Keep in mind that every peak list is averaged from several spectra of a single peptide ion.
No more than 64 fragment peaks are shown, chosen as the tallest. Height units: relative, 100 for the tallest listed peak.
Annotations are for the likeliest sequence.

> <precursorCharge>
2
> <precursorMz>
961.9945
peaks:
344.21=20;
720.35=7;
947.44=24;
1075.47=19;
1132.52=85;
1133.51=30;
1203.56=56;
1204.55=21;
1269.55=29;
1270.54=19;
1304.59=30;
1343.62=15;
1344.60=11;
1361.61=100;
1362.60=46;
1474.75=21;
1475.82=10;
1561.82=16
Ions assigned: b3-H2O+ at 344.21, b7+ at 720.35, y8+ at 947.44, y9+ at 1075.47, y10+ at 1132.52, y10+ 13C at 1133.51, y11+ at 1203.56, y12+ at 1304.59, y13-H2O+ at 1343.62, y13+ at 1361.61, y13+ 13C at 1362.60, y14+ at 1474.75, y14+ 13C at 1475.82, y15+ at 1561.82
Candidate peptides:
1. FTLSLGTAGQDLNLSTER 99%
PTMs: none | Explained intensity: 86% | Cleavages seen: 8 of 17 | Residues the ladder does not order: F1-L3, D11-R18

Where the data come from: The analysed material came from Zea mays. These are HCD spectra. The fragment scans are low resolution (about ±0.5 m/z).